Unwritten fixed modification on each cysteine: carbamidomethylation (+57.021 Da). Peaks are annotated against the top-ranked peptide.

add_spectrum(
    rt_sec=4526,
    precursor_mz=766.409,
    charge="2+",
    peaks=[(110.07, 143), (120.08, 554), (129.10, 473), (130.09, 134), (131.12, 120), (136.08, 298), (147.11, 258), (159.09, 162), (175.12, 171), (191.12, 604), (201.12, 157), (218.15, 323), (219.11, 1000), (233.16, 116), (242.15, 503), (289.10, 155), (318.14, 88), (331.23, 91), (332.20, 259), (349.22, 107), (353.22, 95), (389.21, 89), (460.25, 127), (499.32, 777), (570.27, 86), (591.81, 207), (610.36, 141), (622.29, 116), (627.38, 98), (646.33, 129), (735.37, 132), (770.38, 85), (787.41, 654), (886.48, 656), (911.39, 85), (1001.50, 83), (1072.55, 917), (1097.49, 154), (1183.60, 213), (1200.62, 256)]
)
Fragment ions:
120.08  imm F
129.10  y1-18
130.09  y1-17
147.11  y1
159.09  imm W
191.12  a2
201.12  y2-17
218.15  y2
219.11  b2
242.15  int(IQ)
289.10  int(CQ)
331.23  y3
332.20  b3
353.22  int(PAIA)
460.25  b4
499.32  y5
610.36  y6-17
627.38  y6
646.33  b5
770.38  y7-17
787.41  y7
886.48  y8
1072.55  y9
1183.60  y10-17
1200.62  y10
Rank 1: AFIQWVCQPAIAK
Probability correct: 0.99
Theoretical neutral mass: 1530.8017 Da | Explained intensity: 82% | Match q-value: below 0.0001 | Protein match: glutamine--tRNA ligase (100123765, A0A7M7G9U5) | Position in protein: 674-686 | Protein's organism: Nasonia vitripennis | Precursor neutral mass: 1530.803 Da

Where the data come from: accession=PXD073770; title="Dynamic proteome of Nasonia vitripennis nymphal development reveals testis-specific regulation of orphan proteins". The sample analysed here came from Nasonia vitripennis. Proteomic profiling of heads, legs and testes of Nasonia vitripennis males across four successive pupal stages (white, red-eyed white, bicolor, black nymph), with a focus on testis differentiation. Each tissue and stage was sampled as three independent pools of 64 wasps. For digestion, trypsin was used. Mass spectrometer: Q Exactive HF.